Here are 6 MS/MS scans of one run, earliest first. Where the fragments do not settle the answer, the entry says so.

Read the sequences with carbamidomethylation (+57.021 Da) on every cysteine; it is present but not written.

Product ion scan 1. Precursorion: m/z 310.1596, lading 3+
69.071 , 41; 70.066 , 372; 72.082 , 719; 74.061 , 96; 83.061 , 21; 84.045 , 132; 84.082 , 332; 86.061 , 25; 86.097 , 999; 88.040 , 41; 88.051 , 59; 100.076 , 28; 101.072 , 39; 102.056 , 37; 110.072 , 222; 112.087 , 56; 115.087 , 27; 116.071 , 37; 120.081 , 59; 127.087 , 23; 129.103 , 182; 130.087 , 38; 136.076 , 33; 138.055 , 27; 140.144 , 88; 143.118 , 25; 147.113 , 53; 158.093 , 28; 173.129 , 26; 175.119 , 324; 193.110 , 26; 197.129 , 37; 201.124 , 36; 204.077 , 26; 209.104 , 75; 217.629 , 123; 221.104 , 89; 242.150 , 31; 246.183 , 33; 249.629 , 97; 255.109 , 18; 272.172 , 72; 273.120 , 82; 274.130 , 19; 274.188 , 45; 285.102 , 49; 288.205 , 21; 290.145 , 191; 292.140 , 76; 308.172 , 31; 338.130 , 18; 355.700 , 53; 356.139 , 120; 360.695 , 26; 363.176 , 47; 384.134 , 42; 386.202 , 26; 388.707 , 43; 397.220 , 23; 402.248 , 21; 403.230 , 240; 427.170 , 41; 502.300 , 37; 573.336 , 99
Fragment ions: 74.06 -> y1++, 84.05 -> imm Q-NH3, 84.08 -> imm K-NH3, 86.10 -> imm L/I, 101.07 -> imm Q, 110.07 -> imm H, 129.10 -> y1-H2O, 130.09 -> y1-NH3, 147.11 -> y1, 209.10 -> b2, 292.14 -> b5++, 338.13 -> b3-H2O, 356.14 -> b3, 360.70 -> y6++, 573.34 -> y5
Candidates:
1. HAM[Oxidation]NIAQK - 75%
2. another sequence or form - 25%

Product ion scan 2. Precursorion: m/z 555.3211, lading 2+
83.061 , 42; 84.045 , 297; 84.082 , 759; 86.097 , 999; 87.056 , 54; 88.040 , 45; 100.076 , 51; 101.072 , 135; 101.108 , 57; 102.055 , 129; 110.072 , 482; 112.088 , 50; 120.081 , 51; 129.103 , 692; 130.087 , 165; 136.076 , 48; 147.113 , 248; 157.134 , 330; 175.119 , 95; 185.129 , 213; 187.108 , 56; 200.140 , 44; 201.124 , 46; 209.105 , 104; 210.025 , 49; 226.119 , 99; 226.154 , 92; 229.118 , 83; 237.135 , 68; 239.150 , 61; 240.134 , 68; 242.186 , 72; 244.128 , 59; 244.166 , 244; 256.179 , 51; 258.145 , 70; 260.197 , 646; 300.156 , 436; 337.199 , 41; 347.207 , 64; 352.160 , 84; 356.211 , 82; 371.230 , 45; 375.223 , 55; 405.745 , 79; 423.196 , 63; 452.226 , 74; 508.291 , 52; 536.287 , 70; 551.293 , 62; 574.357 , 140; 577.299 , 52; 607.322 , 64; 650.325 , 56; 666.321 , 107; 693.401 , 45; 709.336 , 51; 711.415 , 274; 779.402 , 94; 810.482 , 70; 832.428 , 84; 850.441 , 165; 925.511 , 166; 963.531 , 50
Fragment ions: 84.08 -> imm K-NH3, 86.10 -> imm L/I, 88.04 -> imm D, 101.11 -> imm K, 110.07 -> imm H, 129.10 -> y1-H2O, 130.09 -> y1-NH3, 147.11 -> y1, 157.13 -> a2, 185.13 -> b2, 200.14 -> int. AK, 201.12 -> int. LD-CO, 209.11 -> int. HA, 229.12 -> int. LD, 237.14 -> int. VH, 242.19 -> y2-H2O, 244.13 -> int. KD, 260.20 -> y2, 300.16 -> b3, 337.20 -> int. HAK, 347.21 -> y6-H2O++, 352.16 -> int. DVH, 356.21 -> y6++, 375.22 -> y3, 405.75 -> y7++, 423.20 -> int. DVHA, 452.23 -> int. HAKD, 508.29 -> a5, 536.29 -> b5, 574.36 -> y5, 607.32 -> b6, 693.40 -> y6-H2O, 711.42 -> y6, 810.48 -> y7, 832.43 -> b8-H2O, 850.44 -> b8, 925.51 -> y8, 963.53 -> b9
Candidates:
1. ALDVHAKDLK - 99%
PTMs: none
Molecular formula: C49H84N14O15
Mass error: +3.2 ppm
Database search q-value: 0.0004

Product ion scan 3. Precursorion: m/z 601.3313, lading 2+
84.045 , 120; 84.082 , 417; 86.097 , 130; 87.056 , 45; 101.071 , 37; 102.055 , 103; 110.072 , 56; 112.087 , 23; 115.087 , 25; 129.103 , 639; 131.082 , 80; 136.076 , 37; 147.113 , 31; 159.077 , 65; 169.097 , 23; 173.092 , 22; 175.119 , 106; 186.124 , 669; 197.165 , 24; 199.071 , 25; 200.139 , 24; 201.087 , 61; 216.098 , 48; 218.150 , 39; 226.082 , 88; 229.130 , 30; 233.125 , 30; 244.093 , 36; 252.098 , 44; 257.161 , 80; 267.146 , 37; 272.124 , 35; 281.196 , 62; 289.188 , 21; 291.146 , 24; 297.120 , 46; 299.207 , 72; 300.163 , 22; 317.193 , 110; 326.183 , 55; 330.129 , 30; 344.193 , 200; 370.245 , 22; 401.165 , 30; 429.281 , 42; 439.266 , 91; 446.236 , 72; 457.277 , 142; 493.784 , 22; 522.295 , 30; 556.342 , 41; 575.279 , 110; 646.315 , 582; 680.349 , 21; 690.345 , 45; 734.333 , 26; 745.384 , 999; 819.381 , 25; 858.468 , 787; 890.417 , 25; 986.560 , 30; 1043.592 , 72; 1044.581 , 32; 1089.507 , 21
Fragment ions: 84.05 -> imm E-H2O, 84.08 -> imm K-NH3, 86.10 -> imm L/I, 102.06 -> imm E, 112.09 -> imm R-NH3, 131.08 -> a2, 159.08 -> b2, 173.09 -> int. AE-CO, 175.12 -> y1, 186.12 -> int. GK, 201.09 -> int. AE, 216.10 -> b3, 229.13 -> y2-NH3, 257.16 -> int. AGK, 272.12 -> int. EAA, 299.21 -> int. GKI, 317.19 -> y3, 326.18 -> b4-H2O, 330.13 -> int. AEE, 344.19 -> b4, 370.25 -> int. AGKI, 401.17 -> int. AEEA, 429.28 -> a5, 439.27 -> b5-H2O, 446.24 -> y4, 457.28 -> b5, 493.78 -> y9++, 522.30 -> y10++, 556.34 -> b6, 575.28 -> y5, 646.32 -> y6, 745.38 -> y7, 858.47 -> y8, 986.56 -> y9, 1043.59 -> y10
Candidates:
1. SAGKIVAEEAAR - 99%
PTMs: none
Molecular formula: C50H88N16O18
Mass error: +1.5 ppm
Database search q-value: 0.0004

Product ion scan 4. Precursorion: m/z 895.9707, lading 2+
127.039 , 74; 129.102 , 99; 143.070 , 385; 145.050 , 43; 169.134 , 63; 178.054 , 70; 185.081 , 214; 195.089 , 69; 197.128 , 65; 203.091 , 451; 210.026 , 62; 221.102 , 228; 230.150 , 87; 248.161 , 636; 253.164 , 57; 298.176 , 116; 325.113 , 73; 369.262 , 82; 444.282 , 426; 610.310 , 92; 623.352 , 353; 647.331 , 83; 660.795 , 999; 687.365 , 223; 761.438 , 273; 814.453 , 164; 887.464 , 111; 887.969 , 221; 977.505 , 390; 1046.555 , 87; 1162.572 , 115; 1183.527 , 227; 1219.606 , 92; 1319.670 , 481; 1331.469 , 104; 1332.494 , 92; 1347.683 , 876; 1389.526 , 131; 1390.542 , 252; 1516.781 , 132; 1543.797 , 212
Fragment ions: 129.10 -> y1-H2O, 169.13 -> int. PV-CO, 197.13 -> int. PV, 230.15 -> y2-H2O, 248.16 -> y2, 253.16 -> b2-NH3, 298.18 -> int. PVT, 369.26 -> b3, 444.28 -> y4, 610.31 -> b11++, 761.44 -> b6, 814.45 -> y8, 887.46 -> precursor-NH3++, 887.97 -> precursor-NH3++ 13C, 977.51 -> b8, 1162.57 -> b10, 1219.61 -> b11, 1319.67 -> a12, 1347.68 -> b12, 1543.80 -> b14
Candidates:
1. RLVTYQTDANGQPVTK - 90%
PTMs: none
Molecular formula: C77H127N23O26
Mass error: -3.0 ppm
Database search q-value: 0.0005

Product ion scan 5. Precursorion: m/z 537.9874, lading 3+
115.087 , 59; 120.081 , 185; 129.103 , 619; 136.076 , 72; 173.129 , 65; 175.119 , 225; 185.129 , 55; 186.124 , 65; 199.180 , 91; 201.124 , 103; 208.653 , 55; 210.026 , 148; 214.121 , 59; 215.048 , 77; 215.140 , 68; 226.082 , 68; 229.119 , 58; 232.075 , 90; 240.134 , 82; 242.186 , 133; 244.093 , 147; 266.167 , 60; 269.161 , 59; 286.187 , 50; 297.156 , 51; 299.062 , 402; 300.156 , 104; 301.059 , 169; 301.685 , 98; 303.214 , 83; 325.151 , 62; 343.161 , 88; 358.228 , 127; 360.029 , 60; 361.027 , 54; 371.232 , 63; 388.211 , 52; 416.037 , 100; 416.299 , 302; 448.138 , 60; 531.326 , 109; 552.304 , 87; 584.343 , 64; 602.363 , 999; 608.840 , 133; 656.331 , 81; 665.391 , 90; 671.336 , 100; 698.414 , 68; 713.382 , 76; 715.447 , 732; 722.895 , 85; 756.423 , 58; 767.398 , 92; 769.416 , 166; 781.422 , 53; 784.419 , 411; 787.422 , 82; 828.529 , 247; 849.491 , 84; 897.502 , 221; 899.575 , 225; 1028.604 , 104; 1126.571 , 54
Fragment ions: 175.12 -> y1, 185.13 -> int. AL, 186.12 -> int. NV-CO, 201.12 -> int. VE-CO, 208.65 -> y3++, 214.12 -> int. NV, 226.08 -> int. EN-H2O, 229.12 -> int. VE, 242.19 -> b2, 244.09 -> int. EN, 266.17 -> y4++, 286.19 -> y2-NH3, 300.16 -> int. VEA, 301.69 -> y5++, 303.21 -> y2, 325.15 -> int. ENV-H2O, 343.16 -> int. ENV, 358.23 -> y6++, 371.23 -> b3, 416.30 -> y3, 531.33 -> y4, 584.34 -> b5, 602.36 -> y5, 698.41 -> y6-NH3, 713.38 -> b6, 715.45 -> y6, 756.42 -> a7, 767.40 -> b7-NH3, 784.42 -> b7, 828.53 -> y7, 897.50 -> b8, 899.58 -> y8, 1028.60 -> y9
Candidates:
1. LKENVEALIADLKR - 98%
PTMs: none
Molecular formula: C71H126N20O22
Mass error: +3.0 ppm
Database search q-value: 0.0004

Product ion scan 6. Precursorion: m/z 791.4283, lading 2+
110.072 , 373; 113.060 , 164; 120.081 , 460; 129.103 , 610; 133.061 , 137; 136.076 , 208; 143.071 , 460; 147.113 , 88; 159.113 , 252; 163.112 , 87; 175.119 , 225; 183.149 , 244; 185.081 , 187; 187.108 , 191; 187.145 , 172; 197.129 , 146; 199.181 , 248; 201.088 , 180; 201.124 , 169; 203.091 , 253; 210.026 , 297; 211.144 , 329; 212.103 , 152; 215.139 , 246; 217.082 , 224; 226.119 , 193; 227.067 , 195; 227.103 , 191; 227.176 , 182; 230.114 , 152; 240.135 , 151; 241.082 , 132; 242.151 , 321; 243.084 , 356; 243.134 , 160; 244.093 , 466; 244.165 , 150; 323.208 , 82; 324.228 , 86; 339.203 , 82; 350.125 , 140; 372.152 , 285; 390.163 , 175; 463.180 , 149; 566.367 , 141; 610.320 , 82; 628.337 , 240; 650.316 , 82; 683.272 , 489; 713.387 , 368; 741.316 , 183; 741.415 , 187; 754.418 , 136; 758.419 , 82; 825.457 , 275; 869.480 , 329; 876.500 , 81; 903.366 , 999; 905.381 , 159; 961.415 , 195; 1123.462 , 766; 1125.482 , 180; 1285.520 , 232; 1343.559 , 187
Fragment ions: 133.06 -> y1, 201.09 -> b2, 244.09 -> y2-H2O, 372.15 -> y3-H2O, 390.16 -> y3, 610.32 -> b6-H2O, 628.34 -> b6, 713.39 -> y6, 741.42 -> b7, 869.48 -> b8
Candidates:
1. EAIDKALQPLLQEN - 90%
PTMs: none
Molecular formula: C69H116N18O24
Mass error: +0.7 ppm
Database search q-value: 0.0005

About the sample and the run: The digest was prepared with trypsin. Fragmentation by HCD; spectra measured on Q Exactive HF.